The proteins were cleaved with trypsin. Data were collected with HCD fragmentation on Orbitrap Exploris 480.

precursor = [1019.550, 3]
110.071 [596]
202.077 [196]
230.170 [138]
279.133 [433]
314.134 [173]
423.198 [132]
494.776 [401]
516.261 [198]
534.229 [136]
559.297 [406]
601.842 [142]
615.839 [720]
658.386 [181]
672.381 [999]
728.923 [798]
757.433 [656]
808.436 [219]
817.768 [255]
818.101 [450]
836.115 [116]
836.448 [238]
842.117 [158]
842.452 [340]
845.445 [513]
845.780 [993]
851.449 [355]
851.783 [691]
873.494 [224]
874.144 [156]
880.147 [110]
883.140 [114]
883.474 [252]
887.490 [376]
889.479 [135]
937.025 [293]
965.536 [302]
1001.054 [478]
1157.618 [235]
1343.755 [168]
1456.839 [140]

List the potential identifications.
{"(+229.16)-NGDK(+229.16)DELILGPYVGAPTDHTIIPY": "high"}

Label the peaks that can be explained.
- 110.071: immonium H
- 230.170: cleaved tag
- 279.133: y2
- 314.134: internal PTD
- 494.776: b5^2+
- 516.261: b3
- 559.297: b6^2+
- 615.839: b7^2+
- 672.381: b8^2+
- 728.923: b9^2+
- 757.433: b10^2+
- 887.490: b12^2+
- 937.025: b13^2+
- 965.536: b14^2+
- 1001.054: b15^2+
- 1157.618: b18^2+
- 1343.755: b8
- 1456.839: b9

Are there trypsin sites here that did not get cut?
1: after K4.